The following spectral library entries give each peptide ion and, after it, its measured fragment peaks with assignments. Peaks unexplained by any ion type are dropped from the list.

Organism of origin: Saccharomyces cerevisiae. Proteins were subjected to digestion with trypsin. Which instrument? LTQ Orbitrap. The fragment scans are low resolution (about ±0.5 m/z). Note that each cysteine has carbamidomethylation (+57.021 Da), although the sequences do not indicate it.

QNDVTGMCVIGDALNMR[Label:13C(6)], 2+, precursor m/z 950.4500
539.37=12.3 "y(4)"
610.52=37.5 "y(5)"
722.42=7.7 "y(13)^2+"
725.49=16.6 "y(6)"
729.32=11.6 "b(7)-NH3"
782.53=100.0 "y(7)"
783.67=6.3 "y(7) isotope"
889.43=8.8 "b(8)-NH3"
895.43=53.7 "y(8)"
941.69=50.5 "precursor-H2O^2+"
988.48=10.6 "b(9)-NH3"
994.72=11.5 "y(9)"
1100.71=11.8 "b(10)-H2O"
1101.46=17.9 "b(10)-NH3"
1154.65=30.4 "y(10)"
1272.47=12.6 "b(12)-H2O"
1285.56=6.6 "y(11)"
1290.51=9.8 "b(12)"
1342.85=30.0 "y(12)"
1443.76=27.8 "y(13)"
Chance of being right: 0.99

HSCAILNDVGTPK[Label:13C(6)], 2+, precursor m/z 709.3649
225.21=4.1 "b(2)"
569.37=8.0 "b(5)"
700.52=100.0 "precursor-H2O^2+"
849.46=11.9 "y(8)"
962.60=5.1 "y(9)"
1033.61=7.4 "y(10)"
1193.61=20.8 "y(11)"
1280.67=7.3 "y(12)"
Chance of being right: 0.99

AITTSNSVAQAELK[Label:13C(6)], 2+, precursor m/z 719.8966
466.52=19.8 "y(4)"
594.47=13.0 "y(5)"
627.78=48.3 "y(12)^2+"
665.49=50.6 "y(6)"
666.67=13.9 "y(6) isotope"
711.16=35.3 "precursor-H2O^2+"
756.40=11.0 "b(8)-H2O"
757.49=12.1 "b(8)-NH3"
774.43=100.0 "b(8)"
817.80=10.2 "a(9)"
851.67=14.0 "y(8)"
965.73=17.2 "y(9)"
973.40=12.3 "b(10)"
1052.63=13.7 "y(10)"
1173.41=10.3 "b(12)"
Chance of being right: 0.99